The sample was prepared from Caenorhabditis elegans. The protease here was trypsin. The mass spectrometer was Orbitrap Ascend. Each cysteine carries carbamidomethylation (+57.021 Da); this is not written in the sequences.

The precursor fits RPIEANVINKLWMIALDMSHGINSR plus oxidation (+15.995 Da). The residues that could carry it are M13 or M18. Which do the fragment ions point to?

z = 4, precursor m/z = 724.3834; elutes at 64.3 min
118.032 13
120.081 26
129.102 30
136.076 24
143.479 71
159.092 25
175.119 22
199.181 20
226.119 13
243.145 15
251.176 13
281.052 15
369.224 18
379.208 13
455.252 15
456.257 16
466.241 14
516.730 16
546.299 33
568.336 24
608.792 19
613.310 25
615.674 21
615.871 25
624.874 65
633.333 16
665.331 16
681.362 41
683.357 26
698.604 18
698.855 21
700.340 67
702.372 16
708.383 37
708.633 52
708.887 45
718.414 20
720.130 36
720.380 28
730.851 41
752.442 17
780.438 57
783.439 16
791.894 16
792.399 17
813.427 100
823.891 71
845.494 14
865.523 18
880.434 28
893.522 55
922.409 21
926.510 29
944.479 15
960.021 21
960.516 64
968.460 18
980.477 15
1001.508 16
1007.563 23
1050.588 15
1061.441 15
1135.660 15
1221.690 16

It is on M18, making the peptide RPIEANVINKLWMIALDM(+15.99)SHGINSR. Compatible with y11++ at 608.792, y12++ at 665.331 and b13++ at 783.439: M18. Not compatible: M13.

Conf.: 99%
Fragment matches: y1+ = 175.119 | y5+ = 546.299 | y6+ = 683.357 | y9++ = 516.730 | y11++ = 608.792 | y12++ = 665.331 | y13++ = 730.851 | y14++ = 823.891 | y15++ = 880.434 | y16++ = 944.479 | y17++ = 1001.508 | b6+ = 681.362 | b7+ = 780.438 | b8+ = 893.522 | b9+ = 1007.563 | b10+ = 1135.660 | b10++ = 568.336 | b11++ = 624.874 | b13++ = 783.439 | y9-CH4SO+ = 968.460 | y12-CH4SO++ = 633.333 | y13-CH4SO++ = 698.855 | y14-CH4SO++ = 791.894 | b11-H2O++ = 615.871 | a7+ = 752.442 | a8+ = 865.523 | parent-CH4SO++++ = 708.383 | parent-NH3++++ = 720.130 | Imm-W = 159.092 | parent-CH4SO++++ iso1 = 708.633 | parent-CH4SO++++ iso2 = 708.887 | parent-NH3++++ iso1 = 720.380 | y14-CH4SO++ iso1 = 792.399